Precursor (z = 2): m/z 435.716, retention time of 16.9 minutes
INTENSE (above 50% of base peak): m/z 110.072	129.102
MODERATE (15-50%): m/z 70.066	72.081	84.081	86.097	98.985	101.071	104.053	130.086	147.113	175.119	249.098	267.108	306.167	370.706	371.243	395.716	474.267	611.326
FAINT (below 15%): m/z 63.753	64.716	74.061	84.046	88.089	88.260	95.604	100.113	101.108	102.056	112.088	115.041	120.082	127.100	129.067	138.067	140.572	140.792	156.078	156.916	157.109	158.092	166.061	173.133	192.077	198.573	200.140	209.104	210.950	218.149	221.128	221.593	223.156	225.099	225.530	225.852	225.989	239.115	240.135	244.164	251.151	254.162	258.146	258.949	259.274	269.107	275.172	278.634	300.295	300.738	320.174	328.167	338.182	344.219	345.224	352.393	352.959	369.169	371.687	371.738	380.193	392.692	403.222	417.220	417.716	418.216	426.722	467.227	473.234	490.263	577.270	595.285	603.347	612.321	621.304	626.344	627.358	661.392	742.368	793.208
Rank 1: GAMHEVAR (highly likely, 95%)
Mods: none
Formula: C35H59N13O11S
Matched intensity: 34%
Backbone bonds with an ion: 5 of 7
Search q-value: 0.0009
Protein match: Zinc finger HIT domain-containing protein 2 (ZNHIT2, Q9UHR6)
Residues the ladder does not order: G1-A2, V6-A7
Peak labels: 175.119 is y1 +R, 345.224 is y3 +VA, 474.267 is y4 +E, 611.326 is y5 +H, 306.167 is y5 2+, 742.368 is y6 +M, 371.687 is y6 2+, 129.067 is b2 +GA, 157.109 is y1-H2O, 158.092 is y1-NH3, 101.071 is a2, 72.081 is V immonium, 84.046 is E-H2O immonium, 102.056 is E immonium, 104.053 is M immonium, 110.072 is H immonium, 112.088 is R-NH3 immonium

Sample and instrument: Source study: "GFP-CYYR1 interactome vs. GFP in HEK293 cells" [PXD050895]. Sample: Homo sapiens. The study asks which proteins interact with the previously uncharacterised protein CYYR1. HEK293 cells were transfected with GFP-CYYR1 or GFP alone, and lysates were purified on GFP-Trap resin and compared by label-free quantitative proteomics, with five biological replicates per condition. The sample: strain: HEK293; material: cell lysate; extract: GFP-Trap affinity pull-down. Protease for the digest: trypsin. Fragment spectra were generated by HCD and measured on Q Exactive HF-X.